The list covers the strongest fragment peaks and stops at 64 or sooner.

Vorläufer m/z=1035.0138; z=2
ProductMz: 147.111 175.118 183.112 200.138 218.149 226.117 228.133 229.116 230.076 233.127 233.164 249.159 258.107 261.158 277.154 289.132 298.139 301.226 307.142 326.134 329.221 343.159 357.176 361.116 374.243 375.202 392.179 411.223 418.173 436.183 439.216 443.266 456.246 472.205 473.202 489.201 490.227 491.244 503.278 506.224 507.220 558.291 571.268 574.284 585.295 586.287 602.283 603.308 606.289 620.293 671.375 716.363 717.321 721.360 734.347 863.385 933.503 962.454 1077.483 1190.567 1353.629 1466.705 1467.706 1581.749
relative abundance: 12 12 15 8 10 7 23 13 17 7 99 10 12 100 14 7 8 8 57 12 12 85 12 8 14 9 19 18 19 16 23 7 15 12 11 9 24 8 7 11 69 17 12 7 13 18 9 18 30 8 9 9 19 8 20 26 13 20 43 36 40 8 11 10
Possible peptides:
1) LFLNDLYIDVEQVAEC(+57.02)K | 0.99
Mods: carbamidomethylation on C16
Calculated mass: 2068.0187 Da
Explained intensity: 80%
Taxon: Nitrospira moscoviensis
Observed mass: 2068.013 Da
Peak identities: 147.111 -> y1 +K, 307.142 -> y2 +C(+57.02), 436.183 -> y3 +E, 507.220 -> y4 +A, 606.289 -> y5 +V, 734.347 -> y6 +Q, 863.385 -> y7 +E, 962.454 -> y8 +V, 1077.483 -> y9 +D, 1190.567 -> y10 +I, 1353.629 -> y11 +Y, 1466.705 -> y12 +L, 1581.749 -> y13 +D, 261.158 -> b2 +LF, 374.243 -> b3 +L, 603.308 -> b5 +ND, 289.132 -> y2-H2O, 418.173 -> y3-H2O, 717.321 -> y6-NH3, 585.295 -> b5-H2O, 586.287 -> b5-NH3, 233.164 -> a2, 200.138 -> int LN-CO, 228.133 -> int LN, 229.116 -> int DL, 230.076 -> int ND, 249.159 -> int LY-CO, 258.107 -> int EQ, 277.154 -> int LY, 343.159 -> int LND, 357.176 -> int VEQ, 361.116 -> int AEC(+57.02), 375.202 -> int FLN, 392.179 -> int DLY, 456.246 -> int LNDL, 472.205 -> int DVEQ, 490.227 -> int FLND, 491.244 -> int YIDV, 506.224 -> int NDLY, 1467.706 -> y12 isotope

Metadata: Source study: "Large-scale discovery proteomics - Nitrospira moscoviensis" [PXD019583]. Taxonomy: Nitrospira moscoviensis. Experimental condition: run type: fraction series; strain: M-1; genome: NZ_CP011801.1; material: cells; medium: NOB mineral salts medium with nitrite; setting: membrane bioreactor, steady state; extract: soluble protein fraction, high pH reversed-phase fractionated; fraction: high pH fraction 6. Protease used: trypsin. Acquired on Q Exactive.